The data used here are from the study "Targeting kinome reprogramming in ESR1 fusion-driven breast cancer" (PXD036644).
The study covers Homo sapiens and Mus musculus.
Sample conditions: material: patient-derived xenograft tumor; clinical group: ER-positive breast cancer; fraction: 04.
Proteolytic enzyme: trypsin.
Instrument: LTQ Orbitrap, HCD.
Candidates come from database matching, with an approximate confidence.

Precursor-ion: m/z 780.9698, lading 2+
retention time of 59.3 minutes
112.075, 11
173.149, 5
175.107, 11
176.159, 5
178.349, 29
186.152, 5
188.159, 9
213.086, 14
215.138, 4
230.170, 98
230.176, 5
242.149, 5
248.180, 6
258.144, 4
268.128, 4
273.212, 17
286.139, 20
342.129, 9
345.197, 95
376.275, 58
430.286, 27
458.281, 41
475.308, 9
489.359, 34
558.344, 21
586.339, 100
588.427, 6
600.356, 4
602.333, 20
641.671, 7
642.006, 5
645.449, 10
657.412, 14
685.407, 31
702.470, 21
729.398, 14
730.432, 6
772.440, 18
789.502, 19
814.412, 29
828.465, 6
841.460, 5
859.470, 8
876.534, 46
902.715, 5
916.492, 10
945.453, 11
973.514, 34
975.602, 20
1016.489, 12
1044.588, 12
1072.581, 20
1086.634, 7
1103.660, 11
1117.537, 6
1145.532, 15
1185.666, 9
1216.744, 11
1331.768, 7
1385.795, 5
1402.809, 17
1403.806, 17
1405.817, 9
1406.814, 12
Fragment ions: 230.170: whole tag, 242.149: int(IQ), 345.197: b1, 376.275: y1, 430.286: a2, 458.281: b2, 489.359: y2, 558.344: a3, 586.339: b3, 588.427: y3, 600.356: y10-NH3++, 645.449: y4, 657.412: a4, 685.407: b4, 702.470: y5, 772.440: b5, 789.502: y6, 841.460: b6-H2O, 859.470: b6, 876.534: y7, 916.492: b7, 973.514: b8, 975.602: y8, 1044.588: a9, 1072.581: b9, 1086.634: y9-NH3, 1103.660: y9, 1185.666: b10, 1216.744: y10
Suggested sequence: (tmt)-DIQVSSGGVLK(tmt)
Assignment confidence: confident
Runners-up: none
Elemental formula: C63[13C]8H123N15[15N]2O21; Monoisotopic mass: 1559.9289 Da; Bond coverage: 10 of 10; Source protein: Ectonucleoside triphosphate diphosphohydrolase 1 (Entpd1, P55772); Protein positions: 268-278; Protein's organism: Mus musculus; Order not shown by the fragments: none